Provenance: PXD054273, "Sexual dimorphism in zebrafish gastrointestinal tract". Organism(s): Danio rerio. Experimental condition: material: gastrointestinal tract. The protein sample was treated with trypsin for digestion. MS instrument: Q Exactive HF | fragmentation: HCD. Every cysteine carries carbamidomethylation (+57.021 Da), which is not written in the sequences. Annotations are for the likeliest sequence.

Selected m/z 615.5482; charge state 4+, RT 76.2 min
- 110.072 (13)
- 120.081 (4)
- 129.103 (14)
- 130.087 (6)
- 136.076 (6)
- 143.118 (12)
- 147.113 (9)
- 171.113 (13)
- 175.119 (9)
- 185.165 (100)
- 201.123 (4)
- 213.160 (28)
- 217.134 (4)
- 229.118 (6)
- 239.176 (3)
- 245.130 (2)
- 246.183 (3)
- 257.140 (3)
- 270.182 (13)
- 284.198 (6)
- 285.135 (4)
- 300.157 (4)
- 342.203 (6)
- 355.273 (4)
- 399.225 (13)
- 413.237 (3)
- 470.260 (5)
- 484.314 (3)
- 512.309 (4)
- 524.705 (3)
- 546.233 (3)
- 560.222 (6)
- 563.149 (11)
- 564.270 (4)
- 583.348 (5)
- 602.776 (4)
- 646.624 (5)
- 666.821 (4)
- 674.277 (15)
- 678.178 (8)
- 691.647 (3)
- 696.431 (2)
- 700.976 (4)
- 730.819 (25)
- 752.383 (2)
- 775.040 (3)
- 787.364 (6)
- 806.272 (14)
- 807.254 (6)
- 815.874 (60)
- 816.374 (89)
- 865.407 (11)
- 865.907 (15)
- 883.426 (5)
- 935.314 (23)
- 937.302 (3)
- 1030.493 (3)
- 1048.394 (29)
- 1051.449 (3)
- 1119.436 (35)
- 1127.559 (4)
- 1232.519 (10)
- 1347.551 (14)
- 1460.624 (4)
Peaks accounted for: y(1)+ +K at 147.113; y(2)+ +V at 246.183; y(6)+ at 752.383; y(7)+ +M at 883.426; y(8)+ +F at 1030.493; y(9)+ +P at 1127.559; y(9)++ at 564.270; b(2)+ +HF at 285.135; b(8)++ at 546.233; b(9)++ +L at 602.776; b(10)++ +K at 666.821; b(15)+++ at 646.624; b(16)+++ +Y at 700.976; y(1)-H2O+ at 129.103; y(1)-NH3+ at 130.087; y(7)-H2O+ at 865.407; a(2)+ at 257.140; imm. H at 110.072; imm. F at 120.081; imm. Y at 136.076
Sequences that fit:
1) HFNEYRDELKPFMDDYLVK, 90%
Theoretical neutral mass: 2458.1627 Da | Precursor error: +0.4 ppm | Explained intensity: 14% | Source protein: Apolipoprotein A-Ib (apoa1b, A0A0R4IKF0)